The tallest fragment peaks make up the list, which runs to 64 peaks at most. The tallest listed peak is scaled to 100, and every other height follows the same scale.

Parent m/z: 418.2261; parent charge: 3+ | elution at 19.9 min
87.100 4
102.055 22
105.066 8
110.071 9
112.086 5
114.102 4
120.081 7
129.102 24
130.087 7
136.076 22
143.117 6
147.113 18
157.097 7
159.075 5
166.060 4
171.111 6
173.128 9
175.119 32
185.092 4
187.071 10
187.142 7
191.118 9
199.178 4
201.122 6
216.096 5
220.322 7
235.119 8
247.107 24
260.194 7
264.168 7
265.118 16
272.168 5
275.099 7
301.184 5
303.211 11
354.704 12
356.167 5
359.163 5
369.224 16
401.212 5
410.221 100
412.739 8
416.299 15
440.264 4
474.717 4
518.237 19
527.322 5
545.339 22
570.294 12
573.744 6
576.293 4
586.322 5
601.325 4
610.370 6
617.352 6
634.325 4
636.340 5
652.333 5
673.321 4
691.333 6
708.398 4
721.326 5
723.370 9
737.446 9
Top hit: LGEESPSLHKR (prob. 99%)
PTMs: none
Calculated monoisotopic mass: 1251.6571 Da
Mass error: -0.5 ppm
Explained intensity: 22%
Cleavages seen: 7 of 10
Source protein: tRNA-dihydrouridine(20) synthase [NAD(P)+]-like (DUS2, Q9NX74)
Location: 441-451
Order taken from the database: P6-L8
Peak assignments: 175.119 = y1+, 102.055 = E immonium, 369.224 = y6++, 570.294 = y10++, 303.211 = y2+, 737.446 = y6+, 110.071 = H immonium, 412.739 = y7++, 171.111 = b2+, 143.117 = a2+, 112.086 = R-NH3 immonium, 440.264 = y3+

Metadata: The origin of the sample is Homo sapiens. Experimental condition: strain: HEK293; material: cell lysate; extract: GFP-Trap affinity pull-down. Proteins were proteolysed with trypsin. MS2 spectra: HCD, acquired on Q Exactive HF-X.